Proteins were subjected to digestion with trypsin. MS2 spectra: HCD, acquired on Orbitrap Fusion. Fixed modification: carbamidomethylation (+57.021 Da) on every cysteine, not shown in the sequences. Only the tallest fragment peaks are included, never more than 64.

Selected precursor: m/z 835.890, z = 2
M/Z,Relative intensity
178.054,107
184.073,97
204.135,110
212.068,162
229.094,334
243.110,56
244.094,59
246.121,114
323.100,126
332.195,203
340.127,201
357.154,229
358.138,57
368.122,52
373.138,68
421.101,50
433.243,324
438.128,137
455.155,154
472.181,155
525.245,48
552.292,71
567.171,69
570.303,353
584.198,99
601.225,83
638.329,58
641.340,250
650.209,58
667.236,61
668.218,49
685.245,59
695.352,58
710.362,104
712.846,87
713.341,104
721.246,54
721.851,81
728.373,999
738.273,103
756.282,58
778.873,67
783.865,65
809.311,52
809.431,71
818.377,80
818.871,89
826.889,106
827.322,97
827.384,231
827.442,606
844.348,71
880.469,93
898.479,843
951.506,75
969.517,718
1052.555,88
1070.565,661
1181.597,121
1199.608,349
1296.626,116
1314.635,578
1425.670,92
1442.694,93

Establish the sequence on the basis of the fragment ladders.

The precursor, m/z 835.890 with charge state 2+, has neutral mass 1669.765 Da.

With water plus a proton (19.018) as the starting point, the y ladder from the C-terminus reads:
y2 204.135: +185.117 = tentatively G + K, order unknown
y ion 332.195: +128.060 = tentatively Q, or A + G, order unknown
y ion 433.243: +101.048 = T
y ion 570.303: +137.060 = H
y ion 641.340: +71.037 = A
y ion 728.373: +87.033 = S
y ion 827.442: +99.069 = V
y ion 898.479: +71.037 = A
y ion 969.517: +71.038 = A
y ion 1070.565: +101.048 = T
y ion 1199.608: +129.043 = E
y ion 1314.635: +115.027 = D
y ion 1442.694: +128.059 = Q
Final y -> MH+: 228.08 = tentatively M + P, or N + N, order unknown

b fragments, read from the N-terminus, starting with one proton (1.007):
b2 229.094: +228.087 = tentatively M + P, or N + N, order unknown
b3 357.154: +128.060 = Q
b4 472.181: +115.027 = D
b5 601.225: +129.044 = E
b ion 844.348: +243.123 = tentatively D + K, or R + S, order unknown

These steps get as far as [gap 228.087]QDETAAVSAHT[gap 128.060][gap 185.117], leaving the gaps open.

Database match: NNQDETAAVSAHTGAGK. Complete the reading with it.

228.087 = NN (calculated 228.086)
128.060 = GA (calculated 128.059)
185.117 = GK (calculated 185.116)
The whole peptide comes to 1669.766 Da, against 1669.765 measured.

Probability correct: 99%
Annotation: 204.135 (y2); 212.068 (b2-NH3); 229.094 (b2); 243.110 (int(NQ)); 244.094 (int(QD)); 332.195 (y4); 340.127 (b3-NH3); 357.154 (b3); 358.138 (int(NQD)); 373.138 (int(QDE)); 433.243 (y5); 455.155 (b4-NH3); 472.181 (b4); 552.292 (y6-H2O); 570.303 (y6); 584.198 (b5-NH3); 601.225 (b5); 641.340 (y7); 685.245 (b6-NH3); 710.362 (y8-H2O); 712.846 (y15-H2O++); 713.341 (y15-NH3++); 721.851 (y15++); 728.373 (y8); 756.282 (b7-NH3); 778.873 (y16++); 809.431 (y9-H2O); 826.889 (precursor-H2O++); 827.322 (b8-NH3); 827.384 (precursor-NH3++); 827.442 (y9); 844.348 (b8); 880.469 (y10-H2O); 898.479 (y10); 951.506 (y11-H2O); 969.517 (y11); 1052.555 (y12-H2O); 1070.565 (y12); 1181.597 (y13-H2O); 1199.608 (y13); 1296.626 (y14-H2O); 1314.635 (y14); 1425.670 (y15-NH3); 1442.694 (y15)